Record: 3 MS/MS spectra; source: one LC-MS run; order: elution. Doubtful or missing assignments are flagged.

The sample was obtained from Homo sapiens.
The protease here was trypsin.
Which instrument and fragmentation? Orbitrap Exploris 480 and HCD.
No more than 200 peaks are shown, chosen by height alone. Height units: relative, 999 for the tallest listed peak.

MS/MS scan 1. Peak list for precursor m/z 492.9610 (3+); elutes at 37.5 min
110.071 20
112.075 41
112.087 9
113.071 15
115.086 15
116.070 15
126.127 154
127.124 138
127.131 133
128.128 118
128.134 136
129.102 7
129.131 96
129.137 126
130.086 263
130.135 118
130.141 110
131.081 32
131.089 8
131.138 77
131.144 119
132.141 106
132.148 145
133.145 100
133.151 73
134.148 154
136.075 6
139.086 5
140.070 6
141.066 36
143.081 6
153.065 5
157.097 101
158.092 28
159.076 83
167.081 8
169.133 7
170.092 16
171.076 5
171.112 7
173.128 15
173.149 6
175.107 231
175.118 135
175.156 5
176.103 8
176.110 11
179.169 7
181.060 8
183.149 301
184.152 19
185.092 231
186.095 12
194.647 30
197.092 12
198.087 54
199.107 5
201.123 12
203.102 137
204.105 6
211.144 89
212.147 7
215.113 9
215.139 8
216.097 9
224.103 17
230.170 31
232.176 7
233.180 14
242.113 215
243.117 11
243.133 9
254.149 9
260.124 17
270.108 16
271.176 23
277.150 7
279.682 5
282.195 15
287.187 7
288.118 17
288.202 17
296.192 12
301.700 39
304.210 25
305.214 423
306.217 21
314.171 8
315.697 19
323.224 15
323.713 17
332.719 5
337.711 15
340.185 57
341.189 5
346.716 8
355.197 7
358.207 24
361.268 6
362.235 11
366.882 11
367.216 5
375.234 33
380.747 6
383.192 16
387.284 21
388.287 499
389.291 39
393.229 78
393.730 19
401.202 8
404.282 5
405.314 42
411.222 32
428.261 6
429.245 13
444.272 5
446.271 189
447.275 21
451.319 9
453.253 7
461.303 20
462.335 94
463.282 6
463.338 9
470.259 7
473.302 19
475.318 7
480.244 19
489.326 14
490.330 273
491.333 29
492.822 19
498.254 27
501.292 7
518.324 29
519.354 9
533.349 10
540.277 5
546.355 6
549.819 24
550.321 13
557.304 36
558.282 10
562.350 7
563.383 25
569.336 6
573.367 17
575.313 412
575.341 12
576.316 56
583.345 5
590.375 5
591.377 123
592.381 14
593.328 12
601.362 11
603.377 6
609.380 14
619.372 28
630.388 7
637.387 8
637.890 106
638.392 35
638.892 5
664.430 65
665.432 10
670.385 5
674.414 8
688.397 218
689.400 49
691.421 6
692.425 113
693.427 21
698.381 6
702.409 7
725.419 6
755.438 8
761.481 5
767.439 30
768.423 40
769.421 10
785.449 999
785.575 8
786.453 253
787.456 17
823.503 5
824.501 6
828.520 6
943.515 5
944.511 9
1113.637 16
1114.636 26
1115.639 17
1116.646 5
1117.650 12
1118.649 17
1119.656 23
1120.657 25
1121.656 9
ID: TTGK[TMTpro]PIEASIR
Posterior probability: 0.99
PTMs: a TMTpro tag on K4; Calculated mass: 1475.8632 Da; Precursor mass error: -1.4 ppm; Bond coverage: 9 of 10
Fragment ions: Imm-R-NH3 112.087, reporter ion 126.127, reporter ion 127.124, reporter ion 127.131, reporter ion 128.128, reporter ion 128.134, reporter ion 129.131, reporter ion 129.137, reporter ion 130.135, reporter ion 130.141, int. TG-CO 131.081, reporter ion 131.138, reporter ion 131.144, reporter ion 132.141, reporter ion 132.148, reporter ion 133.145, reporter ion 133.151, reporter ion 134.148, int. TG-H2O 141.066, y1-NH3 158.092, int. TG 159.076, int. SI-CO 173.128, a2 175.107, y1 175.118, int. PI-CO 183.149, int. PI-CO 13C 184.152, b2-H2O 185.092, b2-H2O 13C 186.095, int. SI 201.123, b2 203.102, b2 13C 204.105, int. PI 211.144, int. PI 13C 212.147, int. IE-CO 215.139, b3-H2O 242.113, b3-H2O 13C 243.117, int. IE 243.133, b3 260.124, int. EAS-H2O 270.108, y2-NH3 271.176, int. EAS 288.118, y2 288.202, tag ion 305.214, tag ion 13C 306.217, int. IEA 314.171, b4-H2O^2 337.711, int. PIE 340.185, int. PIE 13C 341.189, b4^2 346.716, y3-NH3 358.207, y3 375.234, y7^2 393.229, y7^2 13C 393.730, int. IEAS 401.202, int. PIEA 411.222, y4-H2O 428.261, y4-NH3 429.245, y4 446.271, y4 13C 447.275, int. GK[TMTpro]-CO 462.335, int. GK[TMTpro]-CO 13C 463.338, int. GK[TMTpro] 490.330, int. GK[TMTpro] 13C 491.333, int. PIEAS 498.254, y5-H2O 557.304, y5-NH3 558.282, int. TGK[TMTpro]-H2O 573.367, y5 575.313, y5 13C 576.316, int. TGK[TMTpro] 591.377, int. TGK[TMTpro] 13C 592.381, y8^2 609.380, y9^2 637.890, y9^2 13C 638.392, y9^2 13C2 638.892, a4 664.430, a4 13C 665.432, y6-H2O 670.385, b4-H2O 674.414, y6 688.397, y6 13C 689.400, b4 692.425, b4 13C 693.427, y7-H2O 767.439, y7-NH3 768.423, y7-NH3 13C 769.421, y7 785.449, y7 13C 786.453, y7 13C2 787.456

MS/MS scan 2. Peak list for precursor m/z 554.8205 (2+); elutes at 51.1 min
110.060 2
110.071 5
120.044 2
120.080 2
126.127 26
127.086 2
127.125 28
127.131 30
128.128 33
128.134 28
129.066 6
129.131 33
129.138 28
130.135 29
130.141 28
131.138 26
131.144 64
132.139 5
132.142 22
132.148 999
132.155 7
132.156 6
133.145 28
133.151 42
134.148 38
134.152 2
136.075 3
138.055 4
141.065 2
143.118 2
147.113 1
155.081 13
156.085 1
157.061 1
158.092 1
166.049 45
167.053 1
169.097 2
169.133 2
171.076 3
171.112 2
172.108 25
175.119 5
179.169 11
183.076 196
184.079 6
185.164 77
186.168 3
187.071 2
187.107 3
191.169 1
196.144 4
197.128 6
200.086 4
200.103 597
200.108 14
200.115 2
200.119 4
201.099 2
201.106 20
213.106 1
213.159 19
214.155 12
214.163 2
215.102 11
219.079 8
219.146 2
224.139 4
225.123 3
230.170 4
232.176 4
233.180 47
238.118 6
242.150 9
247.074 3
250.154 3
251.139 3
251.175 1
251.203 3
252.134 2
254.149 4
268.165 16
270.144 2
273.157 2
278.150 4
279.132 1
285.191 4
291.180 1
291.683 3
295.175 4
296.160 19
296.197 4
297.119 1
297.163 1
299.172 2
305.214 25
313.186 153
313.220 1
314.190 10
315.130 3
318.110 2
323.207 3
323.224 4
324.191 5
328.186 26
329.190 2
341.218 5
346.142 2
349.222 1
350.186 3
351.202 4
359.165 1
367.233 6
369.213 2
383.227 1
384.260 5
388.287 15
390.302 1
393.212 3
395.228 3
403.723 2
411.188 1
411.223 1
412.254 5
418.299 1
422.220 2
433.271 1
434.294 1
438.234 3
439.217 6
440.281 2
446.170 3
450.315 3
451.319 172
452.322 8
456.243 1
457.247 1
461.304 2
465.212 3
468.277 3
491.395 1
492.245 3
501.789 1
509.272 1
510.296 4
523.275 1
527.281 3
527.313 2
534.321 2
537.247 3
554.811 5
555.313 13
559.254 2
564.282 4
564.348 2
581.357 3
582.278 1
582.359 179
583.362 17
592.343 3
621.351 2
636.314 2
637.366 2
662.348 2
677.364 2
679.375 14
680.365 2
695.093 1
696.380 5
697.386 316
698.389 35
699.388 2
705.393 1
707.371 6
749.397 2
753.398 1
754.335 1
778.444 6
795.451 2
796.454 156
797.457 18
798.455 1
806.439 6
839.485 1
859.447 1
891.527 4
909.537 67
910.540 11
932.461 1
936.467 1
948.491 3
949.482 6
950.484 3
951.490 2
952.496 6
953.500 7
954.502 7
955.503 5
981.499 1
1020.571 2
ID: AQLVDMK[TMTpro]
Posterior probability: 0.99
PTMs: a TMTpro tag on K7; Calculated mass: 1107.6283 Da; Precursor mass error: -1.6 ppm; Bond coverage: 5 of 6
Fragment ions: reporter ion 126.127, reporter ion 127.125, reporter ion 127.131, reporter ion 128.128, reporter ion 128.134, reporter ion 129.131, reporter ion 129.138, reporter ion 130.135, reporter ion 130.141, reporter ion 131.138, reporter ion 131.144, reporter ion 132.139, reporter ion 132.142, reporter ion 132.148, reporter ion 132.155, reporter ion 133.145, reporter ion 133.151, reporter ion 134.148, reporter ion 134.152, a2 172.108, b2-NH3 183.076, b2-NH3 13C 184.079, int. LV-CO 185.164, int. LV-CO 13C 186.168, int. VD-CO 187.107, b2 200.103, int. LV 213.159, int. QL-CO 214.155, int. LV 13C 214.163, int. VD 215.102, int. DM-CO 219.079, int. QL 242.150, int. DM 247.074, a3 285.191, b3-H2O 295.175, b3-NH3 296.160, b3-NH3 13C 297.163, tag ion 305.214, b3 313.186, b3 13C 314.190, int. LVD 328.186, int. LVD 13C 329.190, int. QLV 341.218, int. VDM 346.142, a4 384.260, b4-NH3 395.228, b4 412.254, y1-NH3 434.294, y1 451.319, y1 13C 452.322, int. QLVD 456.243, b5-H2O 509.272, y6-H2O^2 510.296, b5 527.281, y2-H2O 564.348, y2 582.359, y2 13C 583.362, y3-H2O 679.375, y3-NH3 680.365, y3 697.386, y3 13C 698.389, y3 13C2 699.388, y4-H2O 778.444, y4 796.454, y4 13C 797.457, y4 13C2 798.455, y5-H2O 891.527, y5 909.537, y5 13C 910.540, y6-NH3 1020.571

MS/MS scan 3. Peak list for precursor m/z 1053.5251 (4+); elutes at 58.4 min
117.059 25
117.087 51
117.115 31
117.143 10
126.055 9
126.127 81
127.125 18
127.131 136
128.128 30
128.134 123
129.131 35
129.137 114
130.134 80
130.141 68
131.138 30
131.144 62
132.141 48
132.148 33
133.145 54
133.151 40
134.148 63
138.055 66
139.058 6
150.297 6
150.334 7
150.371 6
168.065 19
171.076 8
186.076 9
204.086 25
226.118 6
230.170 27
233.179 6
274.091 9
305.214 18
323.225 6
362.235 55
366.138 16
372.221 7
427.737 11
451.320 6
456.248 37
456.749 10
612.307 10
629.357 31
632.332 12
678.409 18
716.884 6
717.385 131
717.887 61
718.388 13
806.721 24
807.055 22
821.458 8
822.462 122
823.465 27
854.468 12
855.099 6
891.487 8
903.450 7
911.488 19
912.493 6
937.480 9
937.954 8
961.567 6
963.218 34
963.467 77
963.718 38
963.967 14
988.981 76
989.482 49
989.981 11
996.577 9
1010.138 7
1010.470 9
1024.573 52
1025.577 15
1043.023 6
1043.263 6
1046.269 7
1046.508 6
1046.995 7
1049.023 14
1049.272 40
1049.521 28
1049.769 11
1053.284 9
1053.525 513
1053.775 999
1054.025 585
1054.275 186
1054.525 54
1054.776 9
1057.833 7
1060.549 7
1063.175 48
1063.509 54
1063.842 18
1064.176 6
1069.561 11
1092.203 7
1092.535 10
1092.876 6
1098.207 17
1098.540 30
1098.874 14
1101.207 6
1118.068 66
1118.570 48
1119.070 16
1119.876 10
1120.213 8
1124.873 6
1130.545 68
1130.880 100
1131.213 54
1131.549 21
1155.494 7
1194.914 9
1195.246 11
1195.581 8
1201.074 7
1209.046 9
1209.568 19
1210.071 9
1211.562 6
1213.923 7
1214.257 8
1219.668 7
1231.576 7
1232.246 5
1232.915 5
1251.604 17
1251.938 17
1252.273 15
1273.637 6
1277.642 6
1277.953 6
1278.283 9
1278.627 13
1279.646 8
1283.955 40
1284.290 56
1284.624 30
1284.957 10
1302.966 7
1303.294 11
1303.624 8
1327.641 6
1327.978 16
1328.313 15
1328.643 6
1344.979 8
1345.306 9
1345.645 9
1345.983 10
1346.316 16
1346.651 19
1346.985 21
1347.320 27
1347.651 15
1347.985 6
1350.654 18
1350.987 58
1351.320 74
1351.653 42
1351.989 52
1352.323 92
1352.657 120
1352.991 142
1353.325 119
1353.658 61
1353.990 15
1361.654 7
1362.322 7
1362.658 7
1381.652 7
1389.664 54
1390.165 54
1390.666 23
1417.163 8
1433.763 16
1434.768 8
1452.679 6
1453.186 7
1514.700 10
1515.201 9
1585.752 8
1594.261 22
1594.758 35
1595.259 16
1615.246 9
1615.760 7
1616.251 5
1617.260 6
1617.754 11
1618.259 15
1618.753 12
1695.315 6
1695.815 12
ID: [TMTpro]-GPP[Oxidation]GPQGLP[Oxidation]GLAGTAGEP[Oxidation]GRDGNP[Oxidation]GSDGLP[Oxidation]GRDGSP[Oxidation]GGK[TMTpro]
Posterior probability: 0.70
Close rivals: none of these (confidence 0.30)
Fragment ions: reporter ion 126.127, reporter ion 127.125, reporter ion 127.131, reporter ion 128.128, reporter ion 128.134, reporter ion 129.131, reporter ion 129.137, reporter ion 130.134, reporter ion 130.141, reporter ion 131.138, reporter ion 131.144, reporter ion 132.141, reporter ion 132.148, reporter ion 133.145, reporter ion 133.151, reporter ion 134.148, int. P[Oxidation]G 171.076, int. PQ 226.118, tag ion 305.214, b1 362.235, y1 451.320, b4 629.357, y10^2 632.332, y4 678.409, y12^2 717.385, y12^2 13C 717.887, y12^2 13C2 718.388, y22^3 806.721, y22^3 13C 807.055, y6 822.462, y6 13C 823.465, b6 854.468, y16^2 903.450, b7 911.488, b7 13C 912.493, y7 937.480, y38^4 963.218, y38^4 13C 963.467, y38^4 13C2 963.718, y38^4 13C3 963.967, y18^2 988.981, y18^2 13C 989.482, y18^2 13C2 989.981, a8 996.577, b8 1024.573, b8 13C 1025.577, parent-H2O^4 1049.023, parent-NH3^4 1049.272, parent-NH3^4 13C 1049.521, parent-NH3^4 13C2 1049.769, parent^4 1053.525, parent^4 13C 1053.775, parent^4 13C2 1054.025, parent^4 13C3 1054.275, b20^2 1060.549, y31^3 1063.175, y31^3 13C 1063.509, y31^3 13C2 1063.842, y31^3 13C3 1064.176, b32^3 1092.203, b32^3 13C 1092.535, b32^3 13C2 1092.876, b21^2 1118.068, b21^2 13C 1118.570, b21^2 13C2 1119.070, y33^3 1119.876, y33^3 13C 1120.213, b33^3 1130.545, b33^3 13C 1130.880, b33^3 13C2 1131.213, b33^3 13C3 1131.549, y35^3 1194.914, y35^3 13C 1195.246, y35^3 13C2 1195.581, y22-NH3^2 1201.074, y36^3 1213.923, y36^3 13C 1214.257, y37^3 1251.604, y37^3 13C 1251.938, y37^3 13C2 1252.273, y38^3 1283.955, y38^3 13C 1284.290, y38^3 13C2 1284.624, y38^3 13C3 1284.957, b27^2 1389.664, b27^2 13C 1390.165, b27^2 13C2 1390.666, y27^2 1417.163, y12 1433.763, y12 13C 1434.768, y28^2 1452.679, y28^2 13C 1453.186, y31-NH3^2 1585.752, y31^2 1594.261, y31^2 13C 1594.758, y31^2 13C2 1595.259, b33^2 1695.315, b33^2 13C 1695.815